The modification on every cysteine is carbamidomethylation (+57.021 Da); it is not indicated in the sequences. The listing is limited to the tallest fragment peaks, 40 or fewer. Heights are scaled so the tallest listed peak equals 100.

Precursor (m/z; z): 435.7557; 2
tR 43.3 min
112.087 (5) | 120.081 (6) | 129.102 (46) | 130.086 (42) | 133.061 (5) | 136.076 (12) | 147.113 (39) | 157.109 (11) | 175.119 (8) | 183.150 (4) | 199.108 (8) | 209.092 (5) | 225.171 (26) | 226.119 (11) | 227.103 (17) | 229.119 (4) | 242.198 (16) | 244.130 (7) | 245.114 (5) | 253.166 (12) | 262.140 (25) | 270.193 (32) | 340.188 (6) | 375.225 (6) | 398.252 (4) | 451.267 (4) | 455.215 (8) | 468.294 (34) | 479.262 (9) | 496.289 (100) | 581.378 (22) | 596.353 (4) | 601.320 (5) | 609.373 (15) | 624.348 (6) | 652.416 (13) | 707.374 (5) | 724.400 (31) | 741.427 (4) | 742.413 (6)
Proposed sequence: RIPELDK (confidence 99%)
Modified residues: none
Formula: C38H67N11O12
Theoretical neutral mass: 869.4971 Da
Matched intensity: 80%
Cleavages seen: 4 of 6
From protein: ABC transporter, substrate-binding protein, family 5 (dppA, D5RB36)
Protein positions: 243-249
Precursor neutral mass: 869.497 Da
Explained peaks:
496.289,b4
129.102,y1-H2O
130.086,y1-NH3
147.113,y1
468.294,a4
270.193,b2
724.400,b6
262.140,y2
581.378,a5
227.103,internal PE
242.198,a2
609.373,b5
253.166,b2-NH3
479.262,b4-NH3
455.215,internal PELD
199.108,internal PE-CO
244.130,y2-H2O
340.188,internal IPE
375.225,y3
245.114,y2-NH3
112.087,immonium R-NH3
601.320,y5
209.092,internal PE-H2O
707.374,b6-NH3
229.119,internal LD

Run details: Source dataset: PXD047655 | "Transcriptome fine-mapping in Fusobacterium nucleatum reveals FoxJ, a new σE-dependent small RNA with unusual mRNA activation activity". The sample originates from Fusobacterium nucleatum subsp. nucleatum ATCC 23726. Sample details: strain: ATCC 23726; material: cells; genome: NZ_CP028109.1. The enzyme used for digestion was trypsin. Which instrument and fragmentation? Orbitrap Fusion and HCD.